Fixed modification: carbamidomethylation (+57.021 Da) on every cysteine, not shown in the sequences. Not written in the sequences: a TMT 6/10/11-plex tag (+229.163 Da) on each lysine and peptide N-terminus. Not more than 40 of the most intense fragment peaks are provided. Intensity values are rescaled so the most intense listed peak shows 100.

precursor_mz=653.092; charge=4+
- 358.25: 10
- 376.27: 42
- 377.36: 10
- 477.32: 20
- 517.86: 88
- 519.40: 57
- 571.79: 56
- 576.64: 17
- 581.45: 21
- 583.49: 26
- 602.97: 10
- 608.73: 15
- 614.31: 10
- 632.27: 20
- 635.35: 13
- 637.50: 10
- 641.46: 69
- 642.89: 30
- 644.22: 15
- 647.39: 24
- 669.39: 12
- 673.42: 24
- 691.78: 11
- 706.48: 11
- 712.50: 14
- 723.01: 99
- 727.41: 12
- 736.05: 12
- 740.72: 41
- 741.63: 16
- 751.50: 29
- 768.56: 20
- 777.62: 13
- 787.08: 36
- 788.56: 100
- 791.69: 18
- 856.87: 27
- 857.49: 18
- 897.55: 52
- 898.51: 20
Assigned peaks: 376.27 = y1 +K, 727.41 = y4 +DHV, 519.40 = y7^2 +IS[-18.0106]Q, 641.46 = y9^2 +ED, 723.01 = y10^2 +Y, 788.56 = y11^2 +M, 856.87 = y12^2 +H, 571.79 = y12^3, 358.25 = b1 +Q, 669.39 = b4 +PLT, 768.56 = b5 +V, 897.55 = b6 +E, 517.86 = b7^2 +H, 583.49 = b8^2 +M, 787.08 = b11^2 +YED, 751.50 = b5-NH3 or y17^3, 377.36 = y1 M+1, 898.51 = b6 M+1
Assignment: QPLTVEHMYEDIS[-18.0106]QDHVK [low]; else QPLTVEHMYEDISQD[-18.0106]HVK [very low]; else QPLTVEHMYED[-18.0106]ISQDHVK [very low]
The site of the modification is ambiguous.
Protein match: Ubiquitin-like-conjugating enzyme ATG3 (ATG3, Q9NT62)
Location: 225-242
Organism: Homo sapiens

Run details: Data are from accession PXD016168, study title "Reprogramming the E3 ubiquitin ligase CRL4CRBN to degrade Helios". In terms of species, the sample is from Homo sapiens. Conditions of this sample: run type: fraction series; strain: Jurkat; material: cells; health: T-cell acute lymphoblastic leukemia cell line; time: 4 hours; tmt channels: vehicle (DMSO) x3, ALV1 1 µM, ALV2 1 µM; fraction: 9. Proteins were proteolysed with trypsin. Instrument used: Orbitrap Fusion Lumos. Fragmentation used: CID. Fragment masses are of low resolution, good to about 0.5 m/z.